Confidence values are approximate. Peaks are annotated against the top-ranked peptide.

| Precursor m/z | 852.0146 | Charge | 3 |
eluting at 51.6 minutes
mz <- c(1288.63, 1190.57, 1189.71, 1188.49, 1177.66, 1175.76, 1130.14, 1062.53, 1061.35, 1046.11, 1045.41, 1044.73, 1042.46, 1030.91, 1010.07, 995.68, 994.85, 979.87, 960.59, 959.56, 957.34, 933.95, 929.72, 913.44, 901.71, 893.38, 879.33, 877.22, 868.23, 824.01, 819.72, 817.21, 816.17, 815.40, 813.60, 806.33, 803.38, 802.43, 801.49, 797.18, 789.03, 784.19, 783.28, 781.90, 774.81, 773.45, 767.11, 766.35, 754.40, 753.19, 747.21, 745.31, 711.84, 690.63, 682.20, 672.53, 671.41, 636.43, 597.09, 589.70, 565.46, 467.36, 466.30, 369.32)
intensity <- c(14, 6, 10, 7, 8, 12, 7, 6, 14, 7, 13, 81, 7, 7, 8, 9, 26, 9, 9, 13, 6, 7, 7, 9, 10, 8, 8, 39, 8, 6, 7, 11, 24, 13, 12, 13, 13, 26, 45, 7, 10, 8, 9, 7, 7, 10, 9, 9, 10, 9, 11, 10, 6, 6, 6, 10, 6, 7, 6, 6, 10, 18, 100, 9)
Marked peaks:
| m/z | ion |
|---|---|
| 369.32 | y3 |
| 466.30 | y4 |
| 467.36 | y4+i |
| 565.46 | y5 |
| 597.09 | y10-H2O²⁺ |
| 636.43 | y6 |
| 672.53 | b11²⁺ |
| 747.21 | y13²⁺ |
| 773.45 | a6 |
| 801.49 | b6 |
| 802.43 | b6+i |
| 877.22 | y15²⁺ |
| 959.56 | b15²⁺ |
| 994.85 | b16²⁺ or y8 |
| 1044.73 | b17²⁺ |
| 1061.35 | b8 |
| 1062.53 | b8+i |
| 1175.76 | b9 |
Leading candidate: EEGY(ph)ELPYNPATDDY(ph)AVPPPR selected as M+1 [60%]; EEGY(ph)ELPYN(deam)PATDDY(ph)AVPPPR [20%]
Taxon: Homo sapiens
Measured neutral mass: 2553.022 Da (M+1 peak)

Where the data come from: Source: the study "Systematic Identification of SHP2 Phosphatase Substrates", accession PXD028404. Source species: Homo sapiens. The sample: strain: HEK293 SHP2 knockout; material: cells; genotype: SHP2 C459S/D425A substrate-trapping mutant; treatment: EGF. The enzyme used for digestion was trypsin. Instrument: LTQ Orbitrap Velos; fragmentation: CID. The fragment scans are low resolution (about ±0.5 m/z).